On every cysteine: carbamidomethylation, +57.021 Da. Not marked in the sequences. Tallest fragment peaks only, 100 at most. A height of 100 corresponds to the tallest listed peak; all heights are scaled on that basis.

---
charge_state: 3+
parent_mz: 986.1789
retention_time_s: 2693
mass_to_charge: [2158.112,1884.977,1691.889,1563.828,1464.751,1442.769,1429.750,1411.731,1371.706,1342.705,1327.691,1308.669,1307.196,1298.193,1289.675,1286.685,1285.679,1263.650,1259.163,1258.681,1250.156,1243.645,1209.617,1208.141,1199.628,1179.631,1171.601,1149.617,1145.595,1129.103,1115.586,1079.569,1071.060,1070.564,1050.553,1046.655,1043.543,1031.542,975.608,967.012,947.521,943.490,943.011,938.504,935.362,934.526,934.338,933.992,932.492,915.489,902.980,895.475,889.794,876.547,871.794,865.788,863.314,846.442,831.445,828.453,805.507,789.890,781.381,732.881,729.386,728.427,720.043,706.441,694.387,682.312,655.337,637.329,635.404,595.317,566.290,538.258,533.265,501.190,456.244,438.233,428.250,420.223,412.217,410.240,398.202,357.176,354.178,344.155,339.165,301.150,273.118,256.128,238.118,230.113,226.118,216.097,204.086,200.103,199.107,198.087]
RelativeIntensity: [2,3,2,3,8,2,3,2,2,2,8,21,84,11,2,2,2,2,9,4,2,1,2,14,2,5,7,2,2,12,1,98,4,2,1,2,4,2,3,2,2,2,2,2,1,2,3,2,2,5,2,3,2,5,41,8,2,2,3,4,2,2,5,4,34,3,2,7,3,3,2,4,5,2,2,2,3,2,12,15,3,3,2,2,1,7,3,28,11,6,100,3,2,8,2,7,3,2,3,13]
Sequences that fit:
  (+43.01)-TAGAPTGTVPQQLQVHGVQQSVPVTQER: very strong
Modified residues: carbamylation on the N-terminus | Formula: C125H206N40O43 | Calculated monoisotopic mass: 2955.5162 Da | Mass error: -0.5 ppm | Matched intensity: 70% | Bond coverage: 19 of 27 | Protein: MHC class II regulatory factor RFX1 (RFX1, P22670) | Protein positions: 220-247 | Observed mass: 2955.515 Da
Peak assignments:
- b2-H2O+, 198.087
- PT internal, 199.107
- AGA internal, 200.103
- b2+, 216.097
- PQ internal, 226.118
- TQ internal, 230.113
- PTG-H2O internal, 238.118
- PTG internal, 256.128
- b3+, 273.118
- b4+, 344.155
- PQQ internal, 354.178
- PTGT internal, 357.176
- QSVP internal, 412.217
- PTGTV internal, 456.244
- y4+, 533.265
- PQQLQ internal, 595.317
- y12-H2O++, 655.337
- b8-H2O+, 682.312
- PQQLQV internal, 694.387
- y6+, 729.386
- y13++, 732.881
- b9-H2O+, 781.381
- y7+, 828.453
- y15++, 846.442
- y25+++, 895.475
- y16++, 902.980
- y8+, 915.489
- y17++, 967.012
- y9+, 1043.543
- y19-H2O++, 1070.564
- y19-NH3++, 1071.060
- y19++, 1079.569
- y20++, 1129.103
- y10+, 1171.601
- y21++, 1179.631
- y22-NH3++, 1199.628
- y22++, 1208.141
- y23-NH3++, 1250.156
- y24-H2O++, 1298.193
- y24++, 1307.196
- y12+, 1327.691
- y25++, 1342.705
- y13+, 1464.751
- y14+, 1563.828
- y15+, 1691.889
- y19+, 2158.112

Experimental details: The biological material was derived from Homo sapiens. Protease for the digest: trypsin. Ion dissociation was performed by HCD.